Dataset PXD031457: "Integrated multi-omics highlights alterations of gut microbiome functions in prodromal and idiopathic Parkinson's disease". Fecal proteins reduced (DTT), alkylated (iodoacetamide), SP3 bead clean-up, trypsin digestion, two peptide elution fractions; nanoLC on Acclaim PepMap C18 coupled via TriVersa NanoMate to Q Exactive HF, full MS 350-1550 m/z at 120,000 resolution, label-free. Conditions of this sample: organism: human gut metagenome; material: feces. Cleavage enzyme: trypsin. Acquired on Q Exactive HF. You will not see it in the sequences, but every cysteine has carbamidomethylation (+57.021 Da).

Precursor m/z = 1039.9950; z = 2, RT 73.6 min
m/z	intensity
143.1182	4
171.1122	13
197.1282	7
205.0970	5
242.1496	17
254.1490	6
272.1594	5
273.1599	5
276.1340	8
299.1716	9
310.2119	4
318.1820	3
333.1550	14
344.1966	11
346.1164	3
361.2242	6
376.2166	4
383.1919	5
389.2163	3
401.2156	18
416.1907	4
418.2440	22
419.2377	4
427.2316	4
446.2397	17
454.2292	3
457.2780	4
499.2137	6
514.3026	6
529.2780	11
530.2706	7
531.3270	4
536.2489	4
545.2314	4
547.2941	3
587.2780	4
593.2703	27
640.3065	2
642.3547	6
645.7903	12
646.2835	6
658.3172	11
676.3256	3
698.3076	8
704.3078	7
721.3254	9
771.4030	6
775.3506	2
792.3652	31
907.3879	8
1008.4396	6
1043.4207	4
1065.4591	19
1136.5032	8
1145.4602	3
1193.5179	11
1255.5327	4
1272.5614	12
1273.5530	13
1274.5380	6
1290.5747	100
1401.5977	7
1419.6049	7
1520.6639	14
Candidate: IGAFGLTEPGAGTDAQGCQTK (99%)
Precursor mass error: +0.8 ppm | Explained intensity: 74% | Backbone bonds with an ion: 17 of 20 | Measured neutral mass: 2077.975 Da | Order not fixed by the main ion series: I1-G2, Q19-K21
Fragment assignments:
- 376.2166: y3
- 536.2489: y4
- 593.2703: y5
- 721.3254: y6
- 792.3652: y7
- 907.3879: y8
- 1008.4396: y9
- 1065.4591: y10
- 1136.5032: y11
- 1193.5179: y12
- 1290.5747: y13
- 645.7903: y13^2
- 1419.6049: y14
- 1520.6639: y15
- 171.1122: b2
- 242.1496: b3
- 389.2163: b4
- 446.2397: b5
- 704.3078: y6-NH3
- 1272.5614: y13-H2O
- 1273.5530: y13-NH3
- 1401.5977: y14-H2O
- 642.3547: b7-H2O
- 771.4030: b8-H2O
- 143.1182: a2
- 361.2242: a4
- 418.2440: a5
- 205.0970: internal FG
- 254.1490: internal GLT-H2O
- 272.1594: internal GLT
- 276.1340: internal GAF
- 318.1820: internal FGL
- 333.1550: internal GAFG
- 346.1164: internal QGC
- 499.2137: internal PGAGTD
- 646.2835: y13^2+i
- 1274.5380: y13-NH3+i